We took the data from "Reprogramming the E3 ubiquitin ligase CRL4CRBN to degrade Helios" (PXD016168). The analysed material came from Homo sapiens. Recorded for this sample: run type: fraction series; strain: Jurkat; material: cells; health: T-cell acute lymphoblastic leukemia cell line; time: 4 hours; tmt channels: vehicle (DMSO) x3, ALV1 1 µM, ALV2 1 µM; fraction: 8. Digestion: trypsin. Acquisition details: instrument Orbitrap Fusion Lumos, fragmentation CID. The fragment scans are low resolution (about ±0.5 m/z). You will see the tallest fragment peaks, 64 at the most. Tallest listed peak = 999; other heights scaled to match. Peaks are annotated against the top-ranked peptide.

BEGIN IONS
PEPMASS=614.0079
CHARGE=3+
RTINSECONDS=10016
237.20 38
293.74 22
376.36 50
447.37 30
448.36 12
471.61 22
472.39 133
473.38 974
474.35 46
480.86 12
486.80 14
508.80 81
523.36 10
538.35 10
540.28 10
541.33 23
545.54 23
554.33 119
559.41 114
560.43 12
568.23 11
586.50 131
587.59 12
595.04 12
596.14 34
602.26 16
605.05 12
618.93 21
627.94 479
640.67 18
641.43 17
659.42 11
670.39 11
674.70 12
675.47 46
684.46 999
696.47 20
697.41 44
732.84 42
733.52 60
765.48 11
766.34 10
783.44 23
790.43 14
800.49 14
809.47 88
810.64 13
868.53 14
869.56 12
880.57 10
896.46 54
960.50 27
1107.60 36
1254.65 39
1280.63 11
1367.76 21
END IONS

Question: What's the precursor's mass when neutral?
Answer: 1839.002 Da. Working: subtract the proton mass 1.00728 from the m/z, then multiply by 3.

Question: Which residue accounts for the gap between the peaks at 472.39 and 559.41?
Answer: The spacing of 87.02 matches serine (S), whose residue mass is 87.03.

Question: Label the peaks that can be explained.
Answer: 376.36 y1 +K(tmt), 473.38 y2 +P, 237.20 y2²⁺, 586.50 y3 +L, 293.74 y3²⁺, 733.52 y4 +F, 472.39 b2 +(tmt)-EL, 559.41 b3 +S, 800.49 b6 +PGS, 960.50 b7 +C(cam), 1107.60 b8 +F, 554.33 b8²⁺, 1254.65 b9 +F, 627.94 b9²⁺, 1367.76 b10 +L, 684.46 b10²⁺, 541.33 b3-H2O, 545.54 b8-H2O²⁺, 618.93 b9-H2O²⁺, 675.47 b10-H2O²⁺, 474.35 y2 iso1, 560.43 b3 iso1, 587.59 y3 iso1

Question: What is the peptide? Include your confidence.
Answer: (tmt)-ELSPGSC(cam)FFLPK(tmt) - very strong

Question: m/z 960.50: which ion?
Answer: m/z 960.50 is assigned as b7, that is, the first 7 residues (ELSPGSC), charge 1+.

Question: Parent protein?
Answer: Threonine--tRNA ligase 1, cytoplasmic (TARS1, P26639), residues 337 to 348.

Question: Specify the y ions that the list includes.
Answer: y1, y2, y3 and y4.